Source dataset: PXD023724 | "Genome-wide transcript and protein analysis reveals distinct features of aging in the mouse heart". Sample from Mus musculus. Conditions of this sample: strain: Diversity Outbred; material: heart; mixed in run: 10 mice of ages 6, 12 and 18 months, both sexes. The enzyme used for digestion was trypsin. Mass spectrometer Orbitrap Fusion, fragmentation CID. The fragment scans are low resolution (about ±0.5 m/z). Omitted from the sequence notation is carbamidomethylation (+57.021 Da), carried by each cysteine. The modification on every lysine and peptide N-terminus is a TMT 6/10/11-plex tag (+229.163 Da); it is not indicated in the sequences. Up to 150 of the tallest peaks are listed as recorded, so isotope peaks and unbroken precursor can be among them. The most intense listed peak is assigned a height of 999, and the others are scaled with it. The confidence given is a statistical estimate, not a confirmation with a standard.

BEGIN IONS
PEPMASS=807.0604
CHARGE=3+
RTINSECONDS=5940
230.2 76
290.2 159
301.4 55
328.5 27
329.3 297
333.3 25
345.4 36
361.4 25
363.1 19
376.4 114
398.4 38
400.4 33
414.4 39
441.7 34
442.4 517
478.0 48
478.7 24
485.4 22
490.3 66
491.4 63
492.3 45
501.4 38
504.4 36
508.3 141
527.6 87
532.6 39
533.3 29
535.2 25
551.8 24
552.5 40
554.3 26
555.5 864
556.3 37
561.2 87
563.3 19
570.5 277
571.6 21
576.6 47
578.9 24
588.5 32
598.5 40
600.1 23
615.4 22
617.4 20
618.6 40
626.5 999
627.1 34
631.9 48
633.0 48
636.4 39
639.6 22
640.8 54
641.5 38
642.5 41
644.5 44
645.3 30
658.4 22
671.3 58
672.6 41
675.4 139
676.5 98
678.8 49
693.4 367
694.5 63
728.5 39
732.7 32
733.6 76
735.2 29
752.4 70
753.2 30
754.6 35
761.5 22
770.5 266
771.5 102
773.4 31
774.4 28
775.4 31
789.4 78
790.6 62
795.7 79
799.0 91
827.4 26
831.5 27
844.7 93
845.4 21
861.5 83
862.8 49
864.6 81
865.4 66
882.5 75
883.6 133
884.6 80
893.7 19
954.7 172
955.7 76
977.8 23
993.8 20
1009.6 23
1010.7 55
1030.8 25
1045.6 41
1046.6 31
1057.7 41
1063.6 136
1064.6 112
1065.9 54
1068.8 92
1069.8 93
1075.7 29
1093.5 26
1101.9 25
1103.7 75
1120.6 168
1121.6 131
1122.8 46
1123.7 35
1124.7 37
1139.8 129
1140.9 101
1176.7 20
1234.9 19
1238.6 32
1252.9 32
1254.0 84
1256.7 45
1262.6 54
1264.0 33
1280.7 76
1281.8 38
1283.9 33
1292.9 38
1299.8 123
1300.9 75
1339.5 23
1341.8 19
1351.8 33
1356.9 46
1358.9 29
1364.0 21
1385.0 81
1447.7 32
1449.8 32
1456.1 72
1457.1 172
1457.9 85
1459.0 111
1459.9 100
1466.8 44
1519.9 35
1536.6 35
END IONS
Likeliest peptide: DVGGIVLANACGPCIGQW[+31.9898]DR 90%
Formula: C99[13C]4H164N29[15N]O33S2 | Monoisotopic mass: 2418.1623 Da | Error: -1.2 ppm | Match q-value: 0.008 | Measured neutral mass: 2418.159 Da
Peak annotations: y2 (290.2), b1 (345.4), b7^2 (442.4), y3-H2O (490.3), b3 (501.4), y3 (508.3), b10^2 (570.5), y4 (636.4), y5-H2O (675.4), y5 (693.4), y5 iso1 (694.5), b6 (770.5), b6 iso1 (771.5), b7 (883.6), b7 iso1 (884.6), b8 (954.7), b8 iso1 (955.7), y8-H2O (1045.6), y8 (1063.6), y8 iso1 (1064.6), b9 (1068.8), y9 (1120.6), y9 iso1 (1121.6), b10 (1139.8), b10 iso1 (1140.9), b11 (1299.8), b11 iso1 (1300.9), b12 (1356.9), y13 (1536.6)